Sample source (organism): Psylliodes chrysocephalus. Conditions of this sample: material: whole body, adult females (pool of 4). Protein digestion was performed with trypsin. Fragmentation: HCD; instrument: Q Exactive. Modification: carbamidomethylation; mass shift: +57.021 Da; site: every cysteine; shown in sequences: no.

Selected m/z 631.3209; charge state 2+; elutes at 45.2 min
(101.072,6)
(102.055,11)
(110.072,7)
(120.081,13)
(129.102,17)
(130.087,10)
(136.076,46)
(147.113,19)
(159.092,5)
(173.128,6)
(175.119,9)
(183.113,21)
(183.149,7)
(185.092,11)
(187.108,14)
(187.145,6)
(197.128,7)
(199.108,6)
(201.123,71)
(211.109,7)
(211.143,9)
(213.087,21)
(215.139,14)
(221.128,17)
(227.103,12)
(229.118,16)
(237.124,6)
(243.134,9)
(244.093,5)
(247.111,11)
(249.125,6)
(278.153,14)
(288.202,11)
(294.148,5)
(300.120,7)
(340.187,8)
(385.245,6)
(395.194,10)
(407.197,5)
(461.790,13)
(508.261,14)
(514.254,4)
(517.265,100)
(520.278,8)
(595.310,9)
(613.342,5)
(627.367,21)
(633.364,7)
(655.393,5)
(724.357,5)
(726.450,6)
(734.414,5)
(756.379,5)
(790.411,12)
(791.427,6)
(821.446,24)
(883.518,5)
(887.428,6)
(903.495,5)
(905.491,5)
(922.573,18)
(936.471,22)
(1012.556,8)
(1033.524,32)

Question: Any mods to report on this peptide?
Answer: Modifications to report: none.

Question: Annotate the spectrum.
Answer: y1+ +K at 147.113, y2+ +M at 278.153, y3+ +E at 407.197, y4+ +L at 520.278, y5+ +L at 633.364, y6+ +T at 734.414, y7+ +S at 821.446, y8+ +D at 936.471, y9+ +P at 1033.524, y9++ at 517.265, b2+ +EV at 229.118, y1-H2O+ at 129.102, y1-NH3+ at 130.087, y9-H2O++ at 508.261, b2-H2O+ at 211.109, b7-H2O+ at 724.357, a1+ at 102.055, a2+ at 201.123, int PD-CO at 185.092, int TL-CO at 187.145, int VP at 197.128, int PD at 213.087, int TL at 215.139, int LE at 243.134, int PDS at 300.120, int PDSTL at 514.254

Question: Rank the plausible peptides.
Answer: EVPDSTLLEMK
Confidence: firm